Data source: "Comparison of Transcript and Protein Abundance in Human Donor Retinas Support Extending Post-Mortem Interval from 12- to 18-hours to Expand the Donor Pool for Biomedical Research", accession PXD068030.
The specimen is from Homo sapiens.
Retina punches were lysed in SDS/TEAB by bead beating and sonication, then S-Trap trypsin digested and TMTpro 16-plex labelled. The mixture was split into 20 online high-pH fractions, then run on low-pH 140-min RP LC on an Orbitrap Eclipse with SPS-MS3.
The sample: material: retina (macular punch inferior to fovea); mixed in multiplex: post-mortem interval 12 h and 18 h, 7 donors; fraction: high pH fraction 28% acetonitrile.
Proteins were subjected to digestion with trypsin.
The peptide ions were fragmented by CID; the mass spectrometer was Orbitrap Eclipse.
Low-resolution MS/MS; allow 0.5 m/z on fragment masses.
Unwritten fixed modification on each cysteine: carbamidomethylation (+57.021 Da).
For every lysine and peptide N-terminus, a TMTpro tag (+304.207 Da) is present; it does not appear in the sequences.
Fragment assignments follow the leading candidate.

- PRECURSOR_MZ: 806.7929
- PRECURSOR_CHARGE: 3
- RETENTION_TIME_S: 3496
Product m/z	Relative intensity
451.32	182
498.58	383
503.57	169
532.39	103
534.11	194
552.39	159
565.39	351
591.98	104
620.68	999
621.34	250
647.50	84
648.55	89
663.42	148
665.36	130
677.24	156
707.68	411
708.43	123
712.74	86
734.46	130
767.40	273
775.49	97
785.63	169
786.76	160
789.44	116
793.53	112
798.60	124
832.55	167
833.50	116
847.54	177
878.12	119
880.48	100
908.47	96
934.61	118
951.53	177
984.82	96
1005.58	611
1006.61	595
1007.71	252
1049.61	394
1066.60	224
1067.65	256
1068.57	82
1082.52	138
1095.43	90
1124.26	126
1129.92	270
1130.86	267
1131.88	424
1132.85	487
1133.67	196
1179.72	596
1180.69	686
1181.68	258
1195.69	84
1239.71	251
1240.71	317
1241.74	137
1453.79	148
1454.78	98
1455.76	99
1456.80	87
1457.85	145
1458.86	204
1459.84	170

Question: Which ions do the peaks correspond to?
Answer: y1 +K (451.32), y2 +T (552.39), y3 +L (665.36), y4 +Q (793.53), y5 +D (908.47), y6 +P (1005.58), y8 +PH (1239.71), y8(2+) (620.68), y9(2+) +I (677.24), y10(2+) +A (712.74), b5 (832.55), b7 +YA (1066.60), b8 +I (1179.72), b10(2+) +PH (707.68), b15(2+) (984.82), y4-18 (775.49), b7-17 (1049.61), b3 or y3-18 (647.50)

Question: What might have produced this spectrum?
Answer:
1) TIQGQYAIPHPDQLTK (99%)